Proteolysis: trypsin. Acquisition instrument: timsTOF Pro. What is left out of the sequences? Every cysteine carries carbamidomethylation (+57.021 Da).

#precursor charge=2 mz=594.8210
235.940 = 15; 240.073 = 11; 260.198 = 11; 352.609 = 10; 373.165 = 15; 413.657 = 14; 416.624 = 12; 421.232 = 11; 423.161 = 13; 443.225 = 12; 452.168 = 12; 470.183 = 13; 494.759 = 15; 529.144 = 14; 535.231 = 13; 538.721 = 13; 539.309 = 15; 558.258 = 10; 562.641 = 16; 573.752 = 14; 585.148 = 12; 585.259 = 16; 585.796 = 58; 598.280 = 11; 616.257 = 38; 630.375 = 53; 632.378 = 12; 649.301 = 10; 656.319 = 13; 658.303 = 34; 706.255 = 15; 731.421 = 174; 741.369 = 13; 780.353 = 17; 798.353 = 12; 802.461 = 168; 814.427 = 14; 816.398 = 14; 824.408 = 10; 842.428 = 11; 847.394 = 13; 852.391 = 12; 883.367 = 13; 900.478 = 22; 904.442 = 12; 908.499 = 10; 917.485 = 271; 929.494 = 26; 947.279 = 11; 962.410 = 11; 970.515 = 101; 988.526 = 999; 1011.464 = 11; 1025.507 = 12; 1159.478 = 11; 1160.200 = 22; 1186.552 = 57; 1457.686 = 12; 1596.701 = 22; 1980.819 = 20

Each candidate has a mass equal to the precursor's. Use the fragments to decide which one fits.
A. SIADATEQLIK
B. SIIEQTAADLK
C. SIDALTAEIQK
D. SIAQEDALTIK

Select A (SIADATEQLIK). Matched ions (b and y): 6 for A, 3 for B, 2 for C and 3 for D.

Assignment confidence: confident, 99%
Identified fragments:
260.198: y2
494.759: y9++
630.375: y5
731.421: y6
798.353: b8-H2O
802.461: y7
917.485: y8
970.515: y9-H2O
988.526: y9
1025.507: b10-NH3